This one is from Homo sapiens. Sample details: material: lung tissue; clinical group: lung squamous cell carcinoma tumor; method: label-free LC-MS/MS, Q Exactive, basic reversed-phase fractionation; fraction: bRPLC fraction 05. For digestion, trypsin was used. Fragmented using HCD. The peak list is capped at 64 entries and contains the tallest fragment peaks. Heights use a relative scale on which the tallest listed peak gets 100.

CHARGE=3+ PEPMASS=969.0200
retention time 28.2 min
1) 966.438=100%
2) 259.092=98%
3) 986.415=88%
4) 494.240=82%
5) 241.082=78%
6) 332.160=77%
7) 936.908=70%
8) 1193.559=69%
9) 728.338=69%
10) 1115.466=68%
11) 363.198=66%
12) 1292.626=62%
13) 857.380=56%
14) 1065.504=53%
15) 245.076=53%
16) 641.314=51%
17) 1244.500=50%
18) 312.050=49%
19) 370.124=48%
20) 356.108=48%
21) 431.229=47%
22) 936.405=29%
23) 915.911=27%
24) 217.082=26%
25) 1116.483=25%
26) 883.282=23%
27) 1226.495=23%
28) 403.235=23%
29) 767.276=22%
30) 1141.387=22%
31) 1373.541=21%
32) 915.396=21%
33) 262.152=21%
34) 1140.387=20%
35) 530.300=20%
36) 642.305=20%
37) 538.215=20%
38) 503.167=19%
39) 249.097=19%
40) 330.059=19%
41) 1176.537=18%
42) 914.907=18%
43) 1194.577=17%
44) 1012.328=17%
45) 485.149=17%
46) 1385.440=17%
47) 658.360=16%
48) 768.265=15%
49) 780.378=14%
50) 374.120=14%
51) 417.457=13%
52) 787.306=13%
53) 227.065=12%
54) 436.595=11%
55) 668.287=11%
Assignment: Q(deam)HC(cam)TEEDEEEDEEEEEESFMTSR
Conf.: about even
Other contenders: QHC(cam)TEEDEEEDEEEEEESFMTSR via the M+1 peak [less likely]
Either deamidation, or the instrument picked a heavier isotope.
Protein's organism: Homo sapiens
Peak assignments, assuming the first:
m/z 249.097: b2-H2O
m/z 262.152: y2
m/z 356.108: internal-EED-H2O
m/z 363.198: y3
m/z 374.120: internal-EED
m/z 494.240: y4
m/z 641.314: y5
m/z 728.338: y6
m/z 768.265: b6-H2O
m/z 857.380: y7
m/z 883.282: b7-H2O
m/z 986.415: y8
m/z 1012.328: b8-H2O
m/z 1115.466: y9
m/z 1141.387: b9-H2O
m/z 1226.495: y10-H2O
m/z 1244.500: y10
m/z 1373.541: y11
m/z 1385.440: b11-H2O